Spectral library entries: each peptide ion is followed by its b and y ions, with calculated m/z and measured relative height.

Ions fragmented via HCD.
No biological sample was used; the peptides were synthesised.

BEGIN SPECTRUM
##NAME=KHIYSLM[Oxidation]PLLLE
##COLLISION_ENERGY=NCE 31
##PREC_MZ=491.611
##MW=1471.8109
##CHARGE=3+
       m/z       Int. assignment
================================
   148.060        100         y1
   261.145         23         y2
   266.161          3         b2
   371.716          3       b6++
   374.229          1         y3
   379.245          7         b3
   445.234         53       b7++
   493.760         28       b8++
   542.309          5         b4
   550.302         35       b9++
   584.365          2         y5
   606.844         12      b10++
   629.341          2         b5
   663.386          1      b11++
   742.425         12         b6
   889.460         41         b7
  1099.597          9         b9
  1212.681          5        b10
END SPECTRUM

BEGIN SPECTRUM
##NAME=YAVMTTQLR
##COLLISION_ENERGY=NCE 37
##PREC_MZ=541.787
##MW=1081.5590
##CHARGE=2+
       m/z       Int. assignment
================================
   175.119         16         y1
   235.108        100         b2
   288.203          4         y2
   334.176          6         b3
   416.262          2         y3
   517.309         11         y4
   618.357         37         y5
   749.397         58         y6
   848.466         37         y7
   919.503         16         y8
END SPECTRUM

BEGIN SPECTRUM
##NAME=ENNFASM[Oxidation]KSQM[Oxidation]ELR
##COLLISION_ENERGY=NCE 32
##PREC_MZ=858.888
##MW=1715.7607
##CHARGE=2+
       m/z       Int. assignment
================================
   175.119         50         y1
   244.093         67         b2
   288.203         78         y2
   358.136        100         b3
   417.246         19         y3
   505.204         32         b4
   564.281         15         y4
   571.271         21       y9++
   576.241         16         b5
   606.789         20      y10++
   680.323         16      y11++
   692.340         22         y5
   737.345         25      y12++
   779.372         93         y6
   810.309         10         b7
   907.467         34         y7
  1025.436         10         b9
  1054.502         24         y8
  1141.534         53         y9
  1212.571         41        y10
END SPECTRUM

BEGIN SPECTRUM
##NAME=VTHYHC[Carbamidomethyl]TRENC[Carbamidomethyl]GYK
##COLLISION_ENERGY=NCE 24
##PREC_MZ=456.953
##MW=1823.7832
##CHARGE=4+
       m/z       Int. assignment
================================
   147.113          2         y1
   201.123          5         b2
   319.656          4       b5++
   338.182          1         b3
   367.198          1         y3
   396.503          1      y9+++
   399.671          1       b6++
   442.189          3     y10+++
   463.711          1       y7++
   486.872          2     b11+++
   496.543          8     y11+++
   505.879          1     b12+++
   514.235          4       y8++
   542.230         62     y12+++
   575.912        100     y13+++
   594.250         13       y9++
   638.305          1         b5
   641.271          1         y5
   662.780          9      y10++
   744.311         18      y11++
   758.314          5      b12++
END SPECTRUM